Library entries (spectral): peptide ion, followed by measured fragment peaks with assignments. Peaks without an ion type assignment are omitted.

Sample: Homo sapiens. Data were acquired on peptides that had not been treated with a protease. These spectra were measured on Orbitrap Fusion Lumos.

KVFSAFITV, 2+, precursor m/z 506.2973
118.087 22 y1
120.081 9 imm. F
187.145 2 IT-CO internal
200.177 2 a2
201.124 10 y2-H2O
215.140 6 IT internal
219.135 84 y2
228.172 2 b2
288.136 3 FSA-H2O internal
306.146 6 FSA internal
314.209 2 y3-H2O
332.220 2 y3
362.209 2 FIT internal
375.241 5 b3
405.215 2 VFSA internal
419.231 6 SAFI internal
453.215 12 FSAF internal
515.300 4 b5-H2O
533.310 20 b5
652.385 12 a6
662.369 8 b6-H2O
680.380 100 b6
765.469 28 a7
766.418 5 y7-H2O
775.453 9 b7-H2O
793.464 99 b7
866.517 6 a8
876.502 17 b8-H2O
877.486 2 b8-NH3
894.512 35 b8
P(correct): 99%

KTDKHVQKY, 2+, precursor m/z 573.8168
310.177 4 y2
345.178 1 b3
421.210 1 y3-NH3
438.236 1 y3
473.274 2 b4
592.323 1 b5-H2O
674.365 3 y5
709.402 4 b6
802.460 2 y6
820.436 2 b7-NH3
837.461 11 b7
917.488 4 y7
948.530 3 b8-NH3
965.556 17 b8
1000.525 1 y8-H2O
1018.535 9 y8
1146.630 100 precursor
P(correct): 99%